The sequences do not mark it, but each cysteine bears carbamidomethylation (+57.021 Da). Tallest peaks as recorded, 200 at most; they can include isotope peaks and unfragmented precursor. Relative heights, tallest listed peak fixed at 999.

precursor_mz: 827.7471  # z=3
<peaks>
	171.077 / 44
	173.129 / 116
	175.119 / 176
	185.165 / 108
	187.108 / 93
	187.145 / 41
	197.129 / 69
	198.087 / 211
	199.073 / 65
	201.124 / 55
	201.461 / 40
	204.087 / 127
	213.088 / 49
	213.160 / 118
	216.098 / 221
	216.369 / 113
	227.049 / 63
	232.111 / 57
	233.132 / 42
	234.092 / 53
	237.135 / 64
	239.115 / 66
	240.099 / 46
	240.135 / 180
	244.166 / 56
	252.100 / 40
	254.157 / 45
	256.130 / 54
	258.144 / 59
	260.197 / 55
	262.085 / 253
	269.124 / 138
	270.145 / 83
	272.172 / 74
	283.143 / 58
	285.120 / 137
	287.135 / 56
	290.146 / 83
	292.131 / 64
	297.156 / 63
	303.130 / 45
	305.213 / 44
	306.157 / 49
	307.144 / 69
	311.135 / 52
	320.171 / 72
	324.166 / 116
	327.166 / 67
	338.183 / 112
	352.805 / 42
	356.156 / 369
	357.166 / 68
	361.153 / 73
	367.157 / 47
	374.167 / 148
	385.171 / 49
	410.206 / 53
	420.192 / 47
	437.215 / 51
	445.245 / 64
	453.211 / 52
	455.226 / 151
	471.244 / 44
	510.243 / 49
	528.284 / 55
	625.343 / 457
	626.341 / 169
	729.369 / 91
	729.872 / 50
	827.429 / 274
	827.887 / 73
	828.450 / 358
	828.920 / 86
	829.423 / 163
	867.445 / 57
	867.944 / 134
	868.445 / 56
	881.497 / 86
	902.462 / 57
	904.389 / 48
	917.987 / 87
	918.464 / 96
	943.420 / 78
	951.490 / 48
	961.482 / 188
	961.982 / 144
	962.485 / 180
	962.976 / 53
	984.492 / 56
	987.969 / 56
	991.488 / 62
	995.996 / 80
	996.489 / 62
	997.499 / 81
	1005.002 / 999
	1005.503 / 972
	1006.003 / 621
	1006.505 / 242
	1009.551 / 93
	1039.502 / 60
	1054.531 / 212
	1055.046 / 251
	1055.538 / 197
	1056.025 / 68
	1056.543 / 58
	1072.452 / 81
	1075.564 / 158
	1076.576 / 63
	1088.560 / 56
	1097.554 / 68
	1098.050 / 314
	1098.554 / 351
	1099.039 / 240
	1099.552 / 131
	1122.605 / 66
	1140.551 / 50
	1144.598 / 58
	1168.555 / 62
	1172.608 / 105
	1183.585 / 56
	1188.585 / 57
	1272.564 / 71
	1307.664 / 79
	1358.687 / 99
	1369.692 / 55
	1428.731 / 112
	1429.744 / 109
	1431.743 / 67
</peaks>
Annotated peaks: none
Peptide call: no reliable match

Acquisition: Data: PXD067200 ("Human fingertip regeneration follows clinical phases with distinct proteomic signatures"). Source species: Homo sapiens. Human fingertip amputations were treated with a silicone finger cap with a reservoir from which wound fluid was collected at regular intervals during regeneration. Wound fluid proteomes were profiled by gel-based LC-MS/MS to characterize four clinically defined regeneration phases (coagulation, hypergranulation, proliferation, epithelialization). Each wound fluid sample was separated on a gel and cut into several regions that were measured separately. Sample conditions: material: wound fluid; clinical group: fingertip amputation wound; treatment: silicone finger cap. Proteins were cut into peptides with trypsin. Instrument = Q Exactive HF.